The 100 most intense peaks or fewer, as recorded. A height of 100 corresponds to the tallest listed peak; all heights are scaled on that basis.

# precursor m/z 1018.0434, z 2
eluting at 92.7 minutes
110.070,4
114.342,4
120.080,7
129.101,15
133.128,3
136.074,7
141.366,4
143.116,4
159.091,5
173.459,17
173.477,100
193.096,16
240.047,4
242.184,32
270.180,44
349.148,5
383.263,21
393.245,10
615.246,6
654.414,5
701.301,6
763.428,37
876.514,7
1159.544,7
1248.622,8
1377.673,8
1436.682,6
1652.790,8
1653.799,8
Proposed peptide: [Carbamidomethyl]-VLIFQEENEIPSSVFVK, probability 0.35; or none of these, probability 0.65
Observed mass: 2034.072 Da
Peak labels:
| m/z | ion |
|---|---|
| 120.080 | immonium F |
| 129.101 | a1+ |
| 242.184 | a2+ |
| 270.180 | b2+ |
| 383.263 | b3+ |
| 393.245 | y3+ |
| 763.428 | y7+ |
| 876.514 | y8+ |
| 1159.544 | b9+ |
| 1248.622 | y11+ |
| 1377.673 | y12+ |
| 1652.790 | y14+ |
| 1653.799 | y14+ 13C |

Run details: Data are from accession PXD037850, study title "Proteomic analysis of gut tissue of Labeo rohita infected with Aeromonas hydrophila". Source species: Labeo rohita. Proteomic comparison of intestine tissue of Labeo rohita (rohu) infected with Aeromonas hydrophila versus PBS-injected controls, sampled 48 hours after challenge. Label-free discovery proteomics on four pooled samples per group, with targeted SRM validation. Sample conditions: material: intestine tissue; treatment: vehicle (PBS injection); time: 48 hours post infection. Enzyme used for proteolysis: trypsin. MS/MS on Orbitrap Fusion, fragmentation by HCD.